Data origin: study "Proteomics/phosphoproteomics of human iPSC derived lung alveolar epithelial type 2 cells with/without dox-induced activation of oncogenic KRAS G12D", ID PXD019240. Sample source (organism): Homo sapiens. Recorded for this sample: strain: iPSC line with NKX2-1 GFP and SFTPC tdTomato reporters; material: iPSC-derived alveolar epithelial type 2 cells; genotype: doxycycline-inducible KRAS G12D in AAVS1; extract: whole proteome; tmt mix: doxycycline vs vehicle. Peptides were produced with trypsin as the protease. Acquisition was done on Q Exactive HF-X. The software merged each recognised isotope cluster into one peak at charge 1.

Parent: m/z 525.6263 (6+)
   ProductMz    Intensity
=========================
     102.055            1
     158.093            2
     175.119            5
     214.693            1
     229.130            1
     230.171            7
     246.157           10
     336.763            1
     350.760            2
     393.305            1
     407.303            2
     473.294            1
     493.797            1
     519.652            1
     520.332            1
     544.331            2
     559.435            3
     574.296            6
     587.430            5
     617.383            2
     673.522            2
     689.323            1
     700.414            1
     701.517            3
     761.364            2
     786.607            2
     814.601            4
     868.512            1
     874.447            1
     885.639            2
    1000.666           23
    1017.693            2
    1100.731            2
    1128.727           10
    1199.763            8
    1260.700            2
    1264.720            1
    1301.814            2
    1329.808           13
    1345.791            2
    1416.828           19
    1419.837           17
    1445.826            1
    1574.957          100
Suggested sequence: DK[TMT6plex]APVQPQQSPAAAPGGTDEK[TMT6plex]PSGK[TMT6plex]
Confidence: 60%
Not ruled out: nothing close
Fragment ions:
ion	m/z
immonium E	102.055
intact tag	230.171
b2+	473.294
y3+	520.332
b3+	544.331
y4+	617.383
b6+	868.512